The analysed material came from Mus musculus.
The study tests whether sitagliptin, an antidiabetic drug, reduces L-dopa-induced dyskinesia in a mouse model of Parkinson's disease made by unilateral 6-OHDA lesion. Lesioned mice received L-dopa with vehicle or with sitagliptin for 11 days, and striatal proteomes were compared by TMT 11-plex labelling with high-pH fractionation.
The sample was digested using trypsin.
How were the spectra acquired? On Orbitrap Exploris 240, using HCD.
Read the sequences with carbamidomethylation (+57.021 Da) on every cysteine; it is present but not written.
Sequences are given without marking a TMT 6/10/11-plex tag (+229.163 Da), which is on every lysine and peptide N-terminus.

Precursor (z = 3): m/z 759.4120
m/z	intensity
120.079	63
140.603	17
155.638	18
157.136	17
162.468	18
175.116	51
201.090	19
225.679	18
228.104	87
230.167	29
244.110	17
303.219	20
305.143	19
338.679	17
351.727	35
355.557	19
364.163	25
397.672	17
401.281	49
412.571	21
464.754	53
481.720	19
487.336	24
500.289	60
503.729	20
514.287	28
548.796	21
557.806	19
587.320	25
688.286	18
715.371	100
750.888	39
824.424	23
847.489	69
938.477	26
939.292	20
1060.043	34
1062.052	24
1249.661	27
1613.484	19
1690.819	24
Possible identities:
  KN[-17.0265]DEVSSLDAFLDLIR [more likely than not, 70%]
Matched peaks: 175.116 is y1 +R; 401.281 is y3 +LI; 847.489 is y7; 1249.661 is y11; 464.754 is b4^2; 514.287 is b5^2 +V; 557.806 is b6^2 +S; 715.371 is b9^2 +SLD; 750.888 is b10^2 +A; 824.424 is b11^2 +F; 938.477 is b13^2 +LD; 548.796 is b6-18^2; 120.079 is imm F; 230.167 is tag ion